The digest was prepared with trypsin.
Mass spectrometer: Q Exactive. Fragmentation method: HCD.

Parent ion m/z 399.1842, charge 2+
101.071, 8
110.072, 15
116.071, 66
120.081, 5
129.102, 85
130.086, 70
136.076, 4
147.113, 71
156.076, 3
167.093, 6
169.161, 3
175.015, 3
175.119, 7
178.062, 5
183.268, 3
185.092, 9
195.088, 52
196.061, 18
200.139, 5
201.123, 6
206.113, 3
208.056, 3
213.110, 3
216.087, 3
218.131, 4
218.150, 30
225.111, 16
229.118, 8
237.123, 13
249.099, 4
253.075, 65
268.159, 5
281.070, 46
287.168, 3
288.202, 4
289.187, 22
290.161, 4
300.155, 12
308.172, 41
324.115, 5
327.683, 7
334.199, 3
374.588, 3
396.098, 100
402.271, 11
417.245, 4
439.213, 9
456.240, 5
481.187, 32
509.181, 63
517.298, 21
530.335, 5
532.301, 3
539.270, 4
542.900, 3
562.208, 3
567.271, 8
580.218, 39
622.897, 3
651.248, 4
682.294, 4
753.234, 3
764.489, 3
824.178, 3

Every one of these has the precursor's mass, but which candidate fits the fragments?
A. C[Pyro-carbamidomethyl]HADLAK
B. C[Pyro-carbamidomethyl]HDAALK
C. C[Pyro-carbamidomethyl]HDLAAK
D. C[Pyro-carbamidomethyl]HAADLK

C

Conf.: fairly high
Peak annotations:
imm H	110.072
y1-H2O	129.102
y1-NH3	130.086
y1	147.113
y2-H2O	200.139
y2-NH3	201.123
y2	218.150
int DL	229.118
a2	253.075
b2	281.070
y3	289.187
int DLA	300.155
y6 2+	327.683
b3	396.098
y4	402.271
a4	481.187
b4	509.181
y5	517.298
b5-H2O	562.208
b5	580.218